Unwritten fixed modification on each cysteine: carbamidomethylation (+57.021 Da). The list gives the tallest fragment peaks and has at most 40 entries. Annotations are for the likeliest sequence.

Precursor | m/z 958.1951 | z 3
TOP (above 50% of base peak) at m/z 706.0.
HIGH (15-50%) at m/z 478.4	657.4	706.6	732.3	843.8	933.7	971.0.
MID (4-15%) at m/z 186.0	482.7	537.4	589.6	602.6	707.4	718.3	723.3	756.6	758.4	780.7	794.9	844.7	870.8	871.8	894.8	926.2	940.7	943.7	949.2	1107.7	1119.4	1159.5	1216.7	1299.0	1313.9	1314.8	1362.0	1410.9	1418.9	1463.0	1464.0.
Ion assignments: 537.4 is y5+, 657.4 is y13++, 706.0 is y14++, 723.3 is b14-H2O++, 732.3 is b14++, 756.6 is y15++, 780.7 is b15++, 933.7 is y9+, 971.0 is b19++, 1216.7 is y12+, 1313.9 is y13+, 1314.8 is y13+ iso1, 1362.0 is b13+, 1410.9 is y14+, 1463.0 is b14+, 1464.0 is b14+ iso1
Suggested sequence: (-17.03)-QLQVALKRPSSAVTPPPADPAEVPPPAR [fairly confident, 90%]
Molecular formula: C129H210N36O38 | Source protein: Flagellar biosynthesis protein FliO (KEC54_14715, A0AAX3W8U3) | Taxon: Methylorubrum extorquens | Measured neutral mass: 2871.563 Da | Order not fixed by the main ion series: Q1-V13, P17-D19, P20-V23, P24-R28

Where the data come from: Sample source (organism): Methylorubrum extorquens PA1. Recorded for this sample: strain: PA1; material: bacterial cells. Digestion of the proteins employed trypsin. The peptide ions were fragmented by HCD; the mass spectrometer was Orbitrap Fusion. Fragment m/z values are accurate only to about 0.5.